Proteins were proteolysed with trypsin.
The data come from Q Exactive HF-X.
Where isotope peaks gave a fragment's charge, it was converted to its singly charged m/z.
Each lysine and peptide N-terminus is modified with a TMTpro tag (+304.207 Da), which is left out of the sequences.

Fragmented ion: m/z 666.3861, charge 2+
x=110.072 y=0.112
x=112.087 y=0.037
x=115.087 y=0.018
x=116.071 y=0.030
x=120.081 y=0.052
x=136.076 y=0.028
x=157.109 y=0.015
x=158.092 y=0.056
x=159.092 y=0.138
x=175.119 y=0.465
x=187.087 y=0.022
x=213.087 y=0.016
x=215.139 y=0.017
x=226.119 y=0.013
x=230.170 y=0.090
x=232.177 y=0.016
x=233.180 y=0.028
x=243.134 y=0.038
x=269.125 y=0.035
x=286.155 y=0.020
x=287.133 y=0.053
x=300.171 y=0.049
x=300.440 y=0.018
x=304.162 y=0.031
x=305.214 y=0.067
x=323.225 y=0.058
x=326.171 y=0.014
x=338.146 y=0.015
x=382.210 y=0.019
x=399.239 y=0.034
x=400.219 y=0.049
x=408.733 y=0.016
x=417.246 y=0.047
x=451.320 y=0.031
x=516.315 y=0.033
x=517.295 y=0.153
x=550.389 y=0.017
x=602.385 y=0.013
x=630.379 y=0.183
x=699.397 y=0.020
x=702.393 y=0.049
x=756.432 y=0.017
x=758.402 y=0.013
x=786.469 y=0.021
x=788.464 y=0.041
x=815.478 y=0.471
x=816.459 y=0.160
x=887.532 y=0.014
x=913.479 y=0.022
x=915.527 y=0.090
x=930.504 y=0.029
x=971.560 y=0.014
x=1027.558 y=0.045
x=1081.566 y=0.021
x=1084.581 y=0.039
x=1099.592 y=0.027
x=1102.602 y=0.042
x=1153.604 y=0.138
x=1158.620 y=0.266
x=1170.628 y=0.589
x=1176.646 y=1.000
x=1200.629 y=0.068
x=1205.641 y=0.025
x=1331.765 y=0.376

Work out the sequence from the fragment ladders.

Charge 2+ and m/z 666.3861 put the neutral mass of the precursor at 1330.758 Da.

Stepping through the y ions from the C-terminus, beginning from water plus a proton (19.018):
y1 175.119: +156.101 = R
y2 304.162: +129.043 = E
y3 417.246: +113.084 = L/I
y4 516.315: +99.069 = V
y5 702.393: +186.078 = W
y6 815.478: +113.085 = L/I
y7 930.504: +115.026 = D
From the last y ion up to MH+: 401.26 = P with the terminal +304.21

Take a proton (1.007) as the start and read the b series from the N-terminus:
b2 517.295: +516.288 = possibly D + P, after taking off the terminal +304.21
b3 630.379: +113.084 = L/I
b4 816.459: +186.080 = W
b5 915.527: +99.068 = V
Going from the last b ion to the whole peptide (MH+ minus water): 398.23 = unidentified residues

The peptide that matches is PDLWVLER, with a calculated mass of 1330.757 Da. Caveat: nothing in these steps tells L from I.

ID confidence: 99%
Matched peaks: imm. R-NH3 112.087, y1-H2O 157.109, y1-NH3 158.092, imm. W 159.092, y1 175.119, y2-NH3 287.133, y2 304.162, intact tag 305.214, y3-H2O 399.239, y3-NH3 400.219, y3 417.246, y4 516.315, b2 517.295, a3 602.385, b3 630.379, y5 702.393, a4 788.464, y6 815.478, b4 816.459, a5 887.532, y7-NH3 913.479, b5 915.527, y7 930.504, p 1331.765